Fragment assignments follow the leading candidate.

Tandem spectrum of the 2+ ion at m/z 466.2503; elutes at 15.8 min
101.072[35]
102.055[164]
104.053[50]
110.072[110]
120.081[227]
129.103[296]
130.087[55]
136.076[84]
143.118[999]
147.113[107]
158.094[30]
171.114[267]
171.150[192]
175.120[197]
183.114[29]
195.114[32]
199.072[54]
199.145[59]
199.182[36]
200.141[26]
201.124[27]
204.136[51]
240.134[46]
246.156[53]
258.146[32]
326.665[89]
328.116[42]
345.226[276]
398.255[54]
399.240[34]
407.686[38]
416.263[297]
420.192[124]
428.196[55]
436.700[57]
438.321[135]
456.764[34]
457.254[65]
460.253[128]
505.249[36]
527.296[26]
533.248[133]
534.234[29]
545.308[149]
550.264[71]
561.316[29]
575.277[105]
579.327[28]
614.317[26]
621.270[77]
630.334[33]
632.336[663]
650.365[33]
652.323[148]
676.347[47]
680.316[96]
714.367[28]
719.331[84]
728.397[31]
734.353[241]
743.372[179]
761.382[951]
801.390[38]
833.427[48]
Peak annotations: 175.120 (y1 +R); 345.226 (y3 +GL); 416.263 (y4 +A); 545.308 (y5 +E); 632.336 (y6 +S); 761.382 (y7 +E); 171.114 (b2 +GI); 158.094 (y1-NH3); 398.255 (y4-H2O); 399.240 (y4-NH3); 527.296 (y5-H2O); 743.372 (y7-H2O); 143.118 (a2); 102.055 (Imm-E)
Match: GIESEAGLR
P(correct): 99%
Calculated mass: 930.4771 Da | Error: +9.6 ppm | Intensity explained: 53% | Bonds covered: 6 of 8 | Source protein: Anaerobic ribonucleoside-triphosphate reductase, putative (DVU_2947, Q727A8)
Apparently also in the isolation window: FRDGGFSGDDVAR [z=3] - 246.156 (y2); 460.253 (y4); 533.248 (b5); 575.277 (y5); 680.316 (b6); 719.331 (y7)

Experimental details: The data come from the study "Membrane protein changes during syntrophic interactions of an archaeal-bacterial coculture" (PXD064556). The study's record names Nitratidesulfovibrio vulgaris str. Hildenborough and Methanococcus maripaludis S2. Enzyme used for proteolysis: trypsin. The peptide ions were fragmented by HCD; the mass spectrometer was Orbitrap Exploris 480.